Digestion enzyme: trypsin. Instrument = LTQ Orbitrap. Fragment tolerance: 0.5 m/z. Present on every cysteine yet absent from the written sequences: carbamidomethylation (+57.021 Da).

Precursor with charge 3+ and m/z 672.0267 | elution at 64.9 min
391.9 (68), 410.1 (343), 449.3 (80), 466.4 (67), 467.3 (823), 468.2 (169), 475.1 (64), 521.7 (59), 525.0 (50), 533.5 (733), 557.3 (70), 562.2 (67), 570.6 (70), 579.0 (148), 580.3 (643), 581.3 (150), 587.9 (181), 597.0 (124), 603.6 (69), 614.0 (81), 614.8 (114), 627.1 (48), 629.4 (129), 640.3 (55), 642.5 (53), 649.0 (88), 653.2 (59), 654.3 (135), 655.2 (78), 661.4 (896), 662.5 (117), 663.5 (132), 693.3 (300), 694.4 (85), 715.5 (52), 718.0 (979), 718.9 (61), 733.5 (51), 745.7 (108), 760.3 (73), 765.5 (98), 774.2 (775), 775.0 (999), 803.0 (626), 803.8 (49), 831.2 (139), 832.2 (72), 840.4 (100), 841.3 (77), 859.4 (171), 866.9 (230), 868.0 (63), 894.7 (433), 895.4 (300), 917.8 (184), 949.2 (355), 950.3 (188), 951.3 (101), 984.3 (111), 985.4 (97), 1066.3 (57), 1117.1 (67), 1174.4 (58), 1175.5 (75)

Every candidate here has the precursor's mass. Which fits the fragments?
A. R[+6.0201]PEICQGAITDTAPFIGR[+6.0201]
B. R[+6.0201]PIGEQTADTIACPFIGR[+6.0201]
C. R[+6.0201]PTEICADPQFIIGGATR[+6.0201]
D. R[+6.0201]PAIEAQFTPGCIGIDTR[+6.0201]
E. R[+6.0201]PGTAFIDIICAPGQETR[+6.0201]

Option C: R[+6.0201]PTEICADPQFIIGGATR[+6.0201]. Matched fragment ions of the b and y series: 3 for A, 4 for B, 18 for C, 7 for D and 4 for E.

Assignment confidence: near certain
Fragment matches:
410.1 → y4
467.3 → y5
468.2 → y5 iso1
475.1 → b8(2+)
533.5 → y10(2+)
562.2 → y6-18
580.3 → y6
581.3 → y6 iso1
587.9 → b10(2+)
661.4 → b11(2+)
693.3 → y7
694.4 → y7 iso1
718.0 → b12(2+)
765.5 → b13-18(2+)
774.2 → b13(2+)
803.0 → b14(2+)
831.2 → b15(2+)
840.4 → y8
866.9 → b16(2+)
1174.4 → b10